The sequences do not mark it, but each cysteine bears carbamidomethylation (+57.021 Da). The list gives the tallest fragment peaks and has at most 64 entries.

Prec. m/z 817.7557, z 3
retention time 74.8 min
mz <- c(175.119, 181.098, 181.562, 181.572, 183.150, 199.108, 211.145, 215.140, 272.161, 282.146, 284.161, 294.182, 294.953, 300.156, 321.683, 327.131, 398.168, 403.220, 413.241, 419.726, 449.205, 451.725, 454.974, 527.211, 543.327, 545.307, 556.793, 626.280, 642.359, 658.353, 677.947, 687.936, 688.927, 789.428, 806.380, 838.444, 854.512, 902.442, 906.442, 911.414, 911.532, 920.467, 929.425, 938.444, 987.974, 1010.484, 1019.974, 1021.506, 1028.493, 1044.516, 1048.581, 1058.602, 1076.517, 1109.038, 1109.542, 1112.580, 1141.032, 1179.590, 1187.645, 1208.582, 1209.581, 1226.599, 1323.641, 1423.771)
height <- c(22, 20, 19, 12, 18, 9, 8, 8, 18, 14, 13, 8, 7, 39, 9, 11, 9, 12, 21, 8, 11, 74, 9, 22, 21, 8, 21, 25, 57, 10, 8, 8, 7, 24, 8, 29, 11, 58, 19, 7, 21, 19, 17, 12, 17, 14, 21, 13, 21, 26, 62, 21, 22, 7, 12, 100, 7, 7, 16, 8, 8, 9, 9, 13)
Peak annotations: y1 +R = 175.12, y5 = 543.33, y6 +D = 658.35, y8 +PM[Oxidation] = 902.44, y8++ = 451.73, y10 +PL = 1112.58, y10++ = 556.79, y13 +PTI = 1423.77, b4 = 403.22, b9 = 929.43, b10 +V = 1028.49, b12 +PT = 1226.60, y8-CH4SO = 838.44, y8-CH4SO++ = 419.73, y10-CH4SO = 1048.58, b3-H2O = 284.16, b9-H2O = 911.41, b10-H2O = 1010.48, b12-H2O = 1208.58, internal-AEV-H2O = 282.15, internal-AEV = 300.16, internal-PND = 327.13, internal-PNDA = 398.17, internal-TLTP = 413.24, internal-PNDAE = 527.21, internal-PNDAEV = 626.28, b12-H2O isotope = 1209.58
Match: STLTPNDAEVPTIPLPM[Oxidation]DGTPLR, fairly high, 90%
Modifications: oxidation on M17
Calculated monoisotopic mass: 2450.2363 Da
Cleavages seen: 9 of 22
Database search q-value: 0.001
Protein match: SED5-binding protein 3 (SFB3, P38810)
Residues: 197-219
Specificity: one end was not made by the enzyme
Residues whose order the peaks leave open: S1-T4, P5-E9, P11-T12, P14-L15, P16-M17, G19-L22

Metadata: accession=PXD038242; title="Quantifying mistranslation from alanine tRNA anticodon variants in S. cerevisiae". The sample comes from Saccharomyces cerevisiae. Cleaved with trypsin. The peptide ions were fragmented by HCD; the mass spectrometer was Orbitrap Eclipse.